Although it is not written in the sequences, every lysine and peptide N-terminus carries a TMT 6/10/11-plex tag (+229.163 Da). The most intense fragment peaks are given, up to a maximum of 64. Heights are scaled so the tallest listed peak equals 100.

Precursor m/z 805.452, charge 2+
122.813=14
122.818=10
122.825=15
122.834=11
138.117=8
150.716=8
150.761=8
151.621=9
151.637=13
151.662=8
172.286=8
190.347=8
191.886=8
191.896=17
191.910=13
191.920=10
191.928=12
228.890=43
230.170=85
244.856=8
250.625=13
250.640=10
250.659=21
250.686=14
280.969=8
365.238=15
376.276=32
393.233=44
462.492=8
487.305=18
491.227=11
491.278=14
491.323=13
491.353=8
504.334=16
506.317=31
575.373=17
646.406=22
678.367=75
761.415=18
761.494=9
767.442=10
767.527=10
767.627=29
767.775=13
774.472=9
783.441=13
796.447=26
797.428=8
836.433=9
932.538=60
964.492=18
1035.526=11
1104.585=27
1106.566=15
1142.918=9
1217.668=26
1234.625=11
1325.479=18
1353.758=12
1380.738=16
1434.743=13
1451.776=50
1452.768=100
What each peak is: 376.276 is y1, 504.334 is y2, 575.373 is y3, 646.406 is y4, 774.472 is y5, 932.538 is y7, 1104.585 is y9, 1217.668 is y10, 393.233 is b1, 506.317 is b2, 678.367 is b4, 836.433 is b6, 964.492 is b7, 1035.526 is b8, 1106.566 is b9, 1234.625 is b10, 487.305 is y2-NH3, 365.238 is a1, 796.447 is precursor-H2O++, 230.170 is cleaved tag
Best match: YLGN(deam)GTQAAQK
Probability: 0.99
Molecular formula: C65[13C]8H118N16[15N]2O22
Bonds covered: 8 of 10
Observed mass: 1608.889 Da
Order not fixed by the main ion series: G3-N4, G5-T6

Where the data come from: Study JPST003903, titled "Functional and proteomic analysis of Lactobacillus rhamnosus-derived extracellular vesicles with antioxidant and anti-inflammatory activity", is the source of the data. The biological material was derived from Lacticaseibacillus rhamnosus. Sample conditions: strain: BS-Pro-8 (KCTC 15876BP); material: bacterial vesicles (extracellular vesicles and cell-derived vesicles, pooled); method: TMT 6-plex, nano-LC C18, Orbitrap Exploris 480; tmt channels: extracellular vesicles and cell-derived vesicles. Protein cleavage by trypsin. Fragmentation type: HCD.